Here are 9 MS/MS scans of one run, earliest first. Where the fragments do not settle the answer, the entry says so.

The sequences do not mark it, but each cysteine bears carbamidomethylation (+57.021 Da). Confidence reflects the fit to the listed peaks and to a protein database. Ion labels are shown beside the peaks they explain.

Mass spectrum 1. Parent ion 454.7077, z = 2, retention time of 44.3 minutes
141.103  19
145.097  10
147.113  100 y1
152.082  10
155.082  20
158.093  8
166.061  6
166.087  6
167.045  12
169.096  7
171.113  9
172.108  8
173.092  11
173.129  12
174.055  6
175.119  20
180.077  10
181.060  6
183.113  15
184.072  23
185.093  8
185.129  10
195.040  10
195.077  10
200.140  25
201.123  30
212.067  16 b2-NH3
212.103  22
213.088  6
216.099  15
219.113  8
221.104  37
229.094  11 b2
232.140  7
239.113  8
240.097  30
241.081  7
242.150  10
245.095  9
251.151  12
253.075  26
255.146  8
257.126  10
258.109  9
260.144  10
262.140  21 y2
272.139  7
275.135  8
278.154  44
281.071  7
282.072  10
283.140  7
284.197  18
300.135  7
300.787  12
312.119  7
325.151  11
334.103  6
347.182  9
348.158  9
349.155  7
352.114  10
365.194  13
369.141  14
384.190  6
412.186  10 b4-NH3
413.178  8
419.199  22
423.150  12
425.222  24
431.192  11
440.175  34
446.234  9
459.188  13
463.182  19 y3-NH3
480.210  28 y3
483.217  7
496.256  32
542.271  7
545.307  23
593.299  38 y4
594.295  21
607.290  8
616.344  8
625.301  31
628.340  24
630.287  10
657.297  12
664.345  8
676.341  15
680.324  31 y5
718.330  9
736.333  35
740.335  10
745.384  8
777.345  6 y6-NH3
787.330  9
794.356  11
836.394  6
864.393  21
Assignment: NNSLW[+31.9898]DK 90%
Elemental formula: C38H57N11O15
Mass error: -3.0 ppm
Organism: Rattus norvegicus

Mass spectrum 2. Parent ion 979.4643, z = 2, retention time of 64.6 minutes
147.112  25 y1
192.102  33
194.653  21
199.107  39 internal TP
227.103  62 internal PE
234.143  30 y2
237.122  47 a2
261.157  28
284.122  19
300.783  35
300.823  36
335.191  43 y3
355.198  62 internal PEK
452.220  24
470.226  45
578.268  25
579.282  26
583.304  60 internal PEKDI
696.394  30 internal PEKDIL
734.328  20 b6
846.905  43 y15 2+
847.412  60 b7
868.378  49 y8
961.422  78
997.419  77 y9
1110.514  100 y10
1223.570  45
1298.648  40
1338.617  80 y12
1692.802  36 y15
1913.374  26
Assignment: YTPEKDILESCTNATSK picked at isotope +1 99%
Elemental formula: C82H133N21O32S

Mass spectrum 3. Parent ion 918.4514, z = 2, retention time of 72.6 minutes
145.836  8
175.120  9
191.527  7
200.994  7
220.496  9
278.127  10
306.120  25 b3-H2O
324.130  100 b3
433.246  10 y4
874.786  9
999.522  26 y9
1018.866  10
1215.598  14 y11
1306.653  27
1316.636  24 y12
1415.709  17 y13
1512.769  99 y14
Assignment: EGHPVTSEPSRPEPAVF 90%
Elemental formula: C81H122N22O27
Mass error: +1.8 ppm
Organism: Rattus norvegicus

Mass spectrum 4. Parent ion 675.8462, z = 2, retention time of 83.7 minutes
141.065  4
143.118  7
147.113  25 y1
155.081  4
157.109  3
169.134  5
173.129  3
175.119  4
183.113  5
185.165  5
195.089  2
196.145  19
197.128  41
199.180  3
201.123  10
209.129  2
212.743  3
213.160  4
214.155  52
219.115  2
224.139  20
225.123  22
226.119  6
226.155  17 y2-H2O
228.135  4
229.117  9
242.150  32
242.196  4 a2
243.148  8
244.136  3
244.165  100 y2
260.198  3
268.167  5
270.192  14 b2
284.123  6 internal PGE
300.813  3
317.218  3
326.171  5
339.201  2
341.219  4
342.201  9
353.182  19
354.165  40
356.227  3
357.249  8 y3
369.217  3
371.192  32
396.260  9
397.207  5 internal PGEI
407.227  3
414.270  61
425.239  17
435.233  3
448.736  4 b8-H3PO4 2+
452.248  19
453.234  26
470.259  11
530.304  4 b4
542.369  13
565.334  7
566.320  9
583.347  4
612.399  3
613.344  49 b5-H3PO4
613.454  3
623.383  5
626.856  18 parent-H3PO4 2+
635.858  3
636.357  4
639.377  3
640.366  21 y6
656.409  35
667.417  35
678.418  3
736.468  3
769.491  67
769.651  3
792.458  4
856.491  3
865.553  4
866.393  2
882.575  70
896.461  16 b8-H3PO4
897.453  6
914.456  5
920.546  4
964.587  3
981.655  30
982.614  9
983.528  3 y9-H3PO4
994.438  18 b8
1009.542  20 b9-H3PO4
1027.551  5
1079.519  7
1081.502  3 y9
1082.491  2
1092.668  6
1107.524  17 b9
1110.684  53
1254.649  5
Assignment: RIPYT[+79.9663]PGEIPK 95%
Elemental formula: C59H96N15O19P
Mass error: +2.5 ppm
Organism: Rattus norvegicus

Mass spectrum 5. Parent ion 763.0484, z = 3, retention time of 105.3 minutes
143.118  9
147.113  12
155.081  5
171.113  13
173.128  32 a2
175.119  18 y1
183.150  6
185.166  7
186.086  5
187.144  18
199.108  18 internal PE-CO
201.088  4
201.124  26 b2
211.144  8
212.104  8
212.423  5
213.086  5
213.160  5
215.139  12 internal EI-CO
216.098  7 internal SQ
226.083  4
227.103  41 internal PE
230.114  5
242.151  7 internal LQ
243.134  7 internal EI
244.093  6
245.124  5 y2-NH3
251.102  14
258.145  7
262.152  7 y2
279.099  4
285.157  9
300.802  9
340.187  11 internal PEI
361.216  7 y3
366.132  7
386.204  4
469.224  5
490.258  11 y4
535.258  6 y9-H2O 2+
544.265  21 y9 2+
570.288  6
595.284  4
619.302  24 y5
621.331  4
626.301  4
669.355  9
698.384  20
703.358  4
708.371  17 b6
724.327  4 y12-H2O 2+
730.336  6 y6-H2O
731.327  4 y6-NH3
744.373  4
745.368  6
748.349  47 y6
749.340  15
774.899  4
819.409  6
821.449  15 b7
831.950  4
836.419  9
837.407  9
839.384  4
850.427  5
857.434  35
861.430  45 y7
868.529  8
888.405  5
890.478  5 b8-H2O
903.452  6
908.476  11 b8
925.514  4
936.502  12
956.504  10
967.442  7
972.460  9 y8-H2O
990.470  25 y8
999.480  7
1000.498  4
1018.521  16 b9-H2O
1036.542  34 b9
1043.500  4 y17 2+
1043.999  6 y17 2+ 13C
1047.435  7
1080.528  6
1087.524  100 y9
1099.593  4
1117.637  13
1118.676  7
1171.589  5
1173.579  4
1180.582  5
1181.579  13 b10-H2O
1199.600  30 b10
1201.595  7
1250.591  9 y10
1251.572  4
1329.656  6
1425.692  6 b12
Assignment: SLLQEHLSQYPEIEEEVSR picked at isotope +1 99%
Elemental formula: C99H156N26O36

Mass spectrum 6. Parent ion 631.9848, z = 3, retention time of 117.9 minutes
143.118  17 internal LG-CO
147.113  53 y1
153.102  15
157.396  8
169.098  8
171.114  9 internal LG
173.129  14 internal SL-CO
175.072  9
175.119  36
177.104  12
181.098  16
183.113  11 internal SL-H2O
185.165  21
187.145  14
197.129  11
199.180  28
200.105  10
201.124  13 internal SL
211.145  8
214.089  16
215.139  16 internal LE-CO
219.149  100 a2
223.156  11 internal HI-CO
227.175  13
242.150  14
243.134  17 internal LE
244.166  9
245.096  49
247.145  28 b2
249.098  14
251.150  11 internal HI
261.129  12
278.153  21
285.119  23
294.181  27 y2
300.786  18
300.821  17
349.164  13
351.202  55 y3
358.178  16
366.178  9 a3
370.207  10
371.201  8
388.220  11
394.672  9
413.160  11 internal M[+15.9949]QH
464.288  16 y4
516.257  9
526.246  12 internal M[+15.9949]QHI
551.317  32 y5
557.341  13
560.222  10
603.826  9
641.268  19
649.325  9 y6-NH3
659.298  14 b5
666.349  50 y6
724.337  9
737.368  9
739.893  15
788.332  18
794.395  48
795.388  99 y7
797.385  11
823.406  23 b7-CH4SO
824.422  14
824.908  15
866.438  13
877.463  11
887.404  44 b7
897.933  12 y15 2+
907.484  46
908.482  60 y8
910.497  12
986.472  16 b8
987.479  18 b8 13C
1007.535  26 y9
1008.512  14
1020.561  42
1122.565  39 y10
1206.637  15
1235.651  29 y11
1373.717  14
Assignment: VFM[+15.9949]QHIDVLEN[+0.9840]SLGFK 98%
Elemental formula: C86H132N20O26S
Mass error: -0.9 ppm

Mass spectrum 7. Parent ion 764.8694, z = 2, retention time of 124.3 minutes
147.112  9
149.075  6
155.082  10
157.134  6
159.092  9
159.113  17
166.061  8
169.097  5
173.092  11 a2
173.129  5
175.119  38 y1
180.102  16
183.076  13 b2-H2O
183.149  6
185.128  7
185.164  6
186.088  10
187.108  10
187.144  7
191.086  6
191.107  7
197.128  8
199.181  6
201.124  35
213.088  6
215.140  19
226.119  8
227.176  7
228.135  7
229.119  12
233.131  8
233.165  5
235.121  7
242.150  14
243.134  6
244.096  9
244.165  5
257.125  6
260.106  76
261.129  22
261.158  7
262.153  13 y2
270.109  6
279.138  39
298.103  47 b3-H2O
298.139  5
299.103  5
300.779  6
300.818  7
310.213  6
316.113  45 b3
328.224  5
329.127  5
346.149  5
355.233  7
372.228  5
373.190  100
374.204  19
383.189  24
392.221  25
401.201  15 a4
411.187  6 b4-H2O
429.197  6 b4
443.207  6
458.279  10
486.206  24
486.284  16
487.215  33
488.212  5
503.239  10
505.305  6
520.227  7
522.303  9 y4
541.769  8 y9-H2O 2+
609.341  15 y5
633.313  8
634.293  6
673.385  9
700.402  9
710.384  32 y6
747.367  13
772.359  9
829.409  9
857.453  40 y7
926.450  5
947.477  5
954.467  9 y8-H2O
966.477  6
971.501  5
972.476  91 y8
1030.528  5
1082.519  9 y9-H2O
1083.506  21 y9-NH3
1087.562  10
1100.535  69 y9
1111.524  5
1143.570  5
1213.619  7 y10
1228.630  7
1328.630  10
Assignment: EADIQN[+0.9840]FTSFISR 98%
Elemental formula: C67H101N17O24
Mass error: +2.4 ppm
Organism: Rattus norvegicus

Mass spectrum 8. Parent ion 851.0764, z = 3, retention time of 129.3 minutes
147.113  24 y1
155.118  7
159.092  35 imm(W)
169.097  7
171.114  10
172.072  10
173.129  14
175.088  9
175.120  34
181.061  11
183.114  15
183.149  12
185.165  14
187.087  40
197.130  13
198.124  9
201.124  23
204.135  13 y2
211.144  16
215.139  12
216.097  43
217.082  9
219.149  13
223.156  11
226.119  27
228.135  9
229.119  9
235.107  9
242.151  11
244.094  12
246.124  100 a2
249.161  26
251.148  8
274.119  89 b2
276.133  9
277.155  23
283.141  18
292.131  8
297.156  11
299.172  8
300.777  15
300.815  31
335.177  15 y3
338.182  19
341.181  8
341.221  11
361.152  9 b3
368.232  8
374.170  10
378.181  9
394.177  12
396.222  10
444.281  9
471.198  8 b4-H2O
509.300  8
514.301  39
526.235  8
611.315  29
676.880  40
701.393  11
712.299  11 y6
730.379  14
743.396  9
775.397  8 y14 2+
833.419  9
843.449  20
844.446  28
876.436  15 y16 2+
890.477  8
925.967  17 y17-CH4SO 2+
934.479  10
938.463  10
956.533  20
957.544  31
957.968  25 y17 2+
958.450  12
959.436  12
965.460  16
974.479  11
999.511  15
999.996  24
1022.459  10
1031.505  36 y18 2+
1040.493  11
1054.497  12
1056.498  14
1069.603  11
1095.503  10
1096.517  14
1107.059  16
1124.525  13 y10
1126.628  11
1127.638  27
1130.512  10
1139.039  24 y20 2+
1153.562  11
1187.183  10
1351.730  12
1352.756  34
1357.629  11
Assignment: SWSQFYSDVLGRPTTLTEM[+15.9949]MGK picked at isotope +1 90% or SWSQFYSDVLGRPTTLTEMM[+15.9949]GK picked at isotope +1 5%
Elemental formula: C112H172N28O36S2
Organism: Rattus norvegicus

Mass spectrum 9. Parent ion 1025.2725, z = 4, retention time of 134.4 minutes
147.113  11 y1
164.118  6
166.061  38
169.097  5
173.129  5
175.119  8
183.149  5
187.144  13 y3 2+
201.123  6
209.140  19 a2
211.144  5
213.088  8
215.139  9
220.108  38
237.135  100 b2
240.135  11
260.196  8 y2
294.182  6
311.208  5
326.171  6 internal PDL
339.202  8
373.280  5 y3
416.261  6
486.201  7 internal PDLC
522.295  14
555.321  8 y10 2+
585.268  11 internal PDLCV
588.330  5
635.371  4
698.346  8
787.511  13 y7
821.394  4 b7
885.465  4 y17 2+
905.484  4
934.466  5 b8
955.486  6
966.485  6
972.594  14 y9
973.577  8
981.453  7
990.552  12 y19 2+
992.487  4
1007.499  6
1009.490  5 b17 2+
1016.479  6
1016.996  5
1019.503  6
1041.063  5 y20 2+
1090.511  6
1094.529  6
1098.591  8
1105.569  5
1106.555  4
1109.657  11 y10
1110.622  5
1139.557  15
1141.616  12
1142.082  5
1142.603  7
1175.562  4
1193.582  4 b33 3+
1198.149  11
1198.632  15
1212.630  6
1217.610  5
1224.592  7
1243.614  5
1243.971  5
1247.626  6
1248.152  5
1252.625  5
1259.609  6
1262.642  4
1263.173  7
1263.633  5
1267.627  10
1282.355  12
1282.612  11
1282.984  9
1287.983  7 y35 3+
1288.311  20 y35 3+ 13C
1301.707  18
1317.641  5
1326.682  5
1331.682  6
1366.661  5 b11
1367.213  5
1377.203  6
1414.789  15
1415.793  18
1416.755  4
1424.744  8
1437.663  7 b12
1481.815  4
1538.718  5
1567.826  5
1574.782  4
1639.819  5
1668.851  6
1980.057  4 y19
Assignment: VHPDLCVIW[+31.9898]VDAHTDINTPLTTSSGNLHGQPVAFLLK 35%

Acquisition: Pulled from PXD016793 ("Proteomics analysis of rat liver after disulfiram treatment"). The sample under study is from Rattus norvegicus. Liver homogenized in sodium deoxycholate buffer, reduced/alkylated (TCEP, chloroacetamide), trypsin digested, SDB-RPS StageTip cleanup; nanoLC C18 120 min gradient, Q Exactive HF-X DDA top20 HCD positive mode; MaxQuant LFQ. Sample details: strain: Sprague-Dawley; material: liver; treatment: none (standard diet alone); dose: 0 mg/kg body weight; medium: standard diet; time: 12 weeks. The sample was digested using trypsin. Spectra were acquired by HCD fragmentation.